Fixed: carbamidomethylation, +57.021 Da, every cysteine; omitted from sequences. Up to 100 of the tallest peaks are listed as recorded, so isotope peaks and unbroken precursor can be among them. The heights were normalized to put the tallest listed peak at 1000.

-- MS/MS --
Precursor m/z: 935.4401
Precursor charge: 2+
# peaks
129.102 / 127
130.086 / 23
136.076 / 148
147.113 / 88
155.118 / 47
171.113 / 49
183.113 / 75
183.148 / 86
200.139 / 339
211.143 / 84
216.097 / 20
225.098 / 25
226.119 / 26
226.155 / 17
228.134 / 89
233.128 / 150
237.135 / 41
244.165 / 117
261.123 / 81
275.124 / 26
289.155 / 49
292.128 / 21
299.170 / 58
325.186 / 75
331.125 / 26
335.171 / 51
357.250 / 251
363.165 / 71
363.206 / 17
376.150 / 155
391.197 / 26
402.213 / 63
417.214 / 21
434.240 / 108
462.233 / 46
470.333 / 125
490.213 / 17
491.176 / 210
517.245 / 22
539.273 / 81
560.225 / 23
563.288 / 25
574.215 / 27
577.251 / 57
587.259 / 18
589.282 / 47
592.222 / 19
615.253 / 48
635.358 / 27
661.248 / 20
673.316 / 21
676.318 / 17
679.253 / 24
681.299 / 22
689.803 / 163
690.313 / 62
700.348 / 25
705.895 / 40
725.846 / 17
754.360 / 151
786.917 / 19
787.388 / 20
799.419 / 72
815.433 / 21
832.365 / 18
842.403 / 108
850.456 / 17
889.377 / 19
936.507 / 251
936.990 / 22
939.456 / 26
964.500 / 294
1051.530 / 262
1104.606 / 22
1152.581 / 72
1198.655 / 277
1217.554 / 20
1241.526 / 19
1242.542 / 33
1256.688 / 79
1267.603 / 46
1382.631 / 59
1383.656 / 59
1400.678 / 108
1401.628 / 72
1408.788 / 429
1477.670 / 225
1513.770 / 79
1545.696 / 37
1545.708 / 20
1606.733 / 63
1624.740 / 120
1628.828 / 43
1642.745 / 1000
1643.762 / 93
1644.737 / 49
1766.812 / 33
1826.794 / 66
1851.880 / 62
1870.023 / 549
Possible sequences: {"NLPYDDTSPISQHHVF": "99%"}
Modified residues: none
Chemical formula: C84H120N22O27
Backbone bonds with an ion: 10 of 15
Measured neutral mass: 1868.866 Da
Order not fixed by the main ion series: N1-L2, P9-I10, S11-Q12, H14-F16
Marked peaks: 136.076 = immonium Y; 200.139 = a2; 228.134 = b2; 325.186 = b3; 376.150 = int. PYD; 402.213 = y3; 490.213 = int. SQHH; 491.176 = int. PYDD; 539.273 = y4; 592.222 = int. PYDDT; 679.253 = int. PYDDTS; 700.348 = int. PISQHH; 754.360 = y6; 964.500 = y8; 1051.530 = y9; 1152.581 = y10; 1267.603 = y11; 1382.631 = y12; 1545.696 = y13; 1624.740 = y14-18; 1642.745 = y14; 1643.762 = y14 isotope

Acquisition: Organism of origin: Nematostella vectensis. Peptides were generated by digestion with trypsin. MS instrument: Q Exactive. Fragment m/z values are singly charged equivalents where a charge could be assigned, and as recorded otherwise.